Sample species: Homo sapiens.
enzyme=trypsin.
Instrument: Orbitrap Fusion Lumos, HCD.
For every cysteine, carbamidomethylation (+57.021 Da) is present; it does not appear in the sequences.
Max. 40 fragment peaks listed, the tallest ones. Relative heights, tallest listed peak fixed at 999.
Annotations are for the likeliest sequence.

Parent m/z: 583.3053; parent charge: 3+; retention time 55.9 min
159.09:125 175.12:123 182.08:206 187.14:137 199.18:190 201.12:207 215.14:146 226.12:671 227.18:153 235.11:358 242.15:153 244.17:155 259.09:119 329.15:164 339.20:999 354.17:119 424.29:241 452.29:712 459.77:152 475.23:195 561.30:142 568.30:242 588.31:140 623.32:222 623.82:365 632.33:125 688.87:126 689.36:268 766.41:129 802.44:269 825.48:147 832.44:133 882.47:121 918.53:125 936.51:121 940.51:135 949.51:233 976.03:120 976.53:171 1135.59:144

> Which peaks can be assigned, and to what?
m/z 159.09: imm W
m/z 175.12: y1
m/z 259.09: b2
m/z 354.17: b3-18
m/z 561.30: y4
m/z 568.30: y8^2
m/z 623.32: y9-18^2
m/z 623.82: y9-17^2
m/z 632.33: y9^2
m/z 688.87: y10^2
m/z 689.36: y5
m/z 802.44: y6
m/z 949.51: y7
m/z 1135.59: y8

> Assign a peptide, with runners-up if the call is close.
EELLQWFLQEEKR
Confidence: almost certain

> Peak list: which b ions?
b2.

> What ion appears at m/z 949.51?
What appears at m/z 949.51 is y7, namely the last 7 residues (FLQEEKR), charge 1+.

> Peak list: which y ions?
y1, y4, y5, y6, y7, y8, y9 and y10.

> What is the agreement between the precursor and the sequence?
Expected m/z 583.3053; deviation 0.0 ppm.